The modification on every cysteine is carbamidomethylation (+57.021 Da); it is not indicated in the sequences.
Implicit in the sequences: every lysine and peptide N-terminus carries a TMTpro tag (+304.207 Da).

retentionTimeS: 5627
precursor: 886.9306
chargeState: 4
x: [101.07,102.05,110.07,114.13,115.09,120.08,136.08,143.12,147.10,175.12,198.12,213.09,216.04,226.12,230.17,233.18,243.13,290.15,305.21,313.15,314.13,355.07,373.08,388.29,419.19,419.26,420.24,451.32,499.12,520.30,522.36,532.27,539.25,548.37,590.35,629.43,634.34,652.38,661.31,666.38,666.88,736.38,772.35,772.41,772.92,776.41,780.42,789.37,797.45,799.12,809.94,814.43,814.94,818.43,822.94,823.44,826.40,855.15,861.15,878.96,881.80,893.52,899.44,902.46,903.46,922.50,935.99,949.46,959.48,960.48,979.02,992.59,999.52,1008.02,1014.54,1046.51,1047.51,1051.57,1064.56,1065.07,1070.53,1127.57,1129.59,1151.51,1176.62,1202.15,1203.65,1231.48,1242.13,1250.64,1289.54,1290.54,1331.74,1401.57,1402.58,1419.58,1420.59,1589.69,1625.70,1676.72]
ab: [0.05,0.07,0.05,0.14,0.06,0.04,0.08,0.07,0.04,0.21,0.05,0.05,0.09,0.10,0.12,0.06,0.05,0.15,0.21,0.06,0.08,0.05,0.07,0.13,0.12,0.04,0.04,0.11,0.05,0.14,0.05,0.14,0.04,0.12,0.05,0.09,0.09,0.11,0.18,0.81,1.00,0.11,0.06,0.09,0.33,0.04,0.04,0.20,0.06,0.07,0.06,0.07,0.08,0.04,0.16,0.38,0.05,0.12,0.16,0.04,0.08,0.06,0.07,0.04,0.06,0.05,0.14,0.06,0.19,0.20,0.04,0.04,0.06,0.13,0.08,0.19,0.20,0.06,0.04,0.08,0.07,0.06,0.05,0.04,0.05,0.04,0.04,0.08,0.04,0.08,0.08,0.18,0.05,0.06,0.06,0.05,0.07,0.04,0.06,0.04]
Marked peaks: y1+ = 175.12, y2+ = 290.15, y3+ = 419.19, y4+ = 532.27, y5+ = 661.31, y6+ = 789.37, y7+ = 902.46, y8+ = 959.48, y9+ = 1046.51, y10+ = 1289.54, b2+ = 520.30, b4+ = 736.38, b5+ = 899.44, b6+ = 1331.74, b6++ = 666.38, b8++ = 772.41, b9++ = 822.94, b12++ = 979.02, y6-NH3+ = 772.35, int. PQS = 313.15, int. PDT = 314.13, int. PDTPQ = 539.25, Imm-Q = 101.07, Imm-E = 102.05, Imm-Y = 136.08, Imm-Y(ph) = 216.04, tag ion = 305.21, b6++ iso1 = 666.88, y8+ iso1 = 960.48, y9+ iso1 = 1047.51
Proposed peptides:
#1 SQSEYKPDTPQSGLEY(+79.97)SGIQELEDR (almost certain, 99%)
PTMs: phosphorylation on Y16
Formula: C137[13C]14H237N34[15N]4O57P
Precursor mass error: +0.8 ppm
Bonds covered: 17 of 24
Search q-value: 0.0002
Source protein: Serine/threonine-protein kinase N2 (PKN2, Q16513)
Organism: Homo sapiens
Observed mass: 3543.693 Da
Stretches of unproven order: S1-Q2, S3-E4, P7-D8, P10-S12, G13-E15

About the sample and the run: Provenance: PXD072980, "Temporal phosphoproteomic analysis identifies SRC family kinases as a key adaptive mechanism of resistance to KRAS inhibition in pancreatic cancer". Taxon: Homo sapiens. Sample conditions: strain: Panc 04.03; material: pancreatic cancer cells. The protease used was trypsin. Mass spectrometer Orbitrap Exploris 480, fragmentation HCD.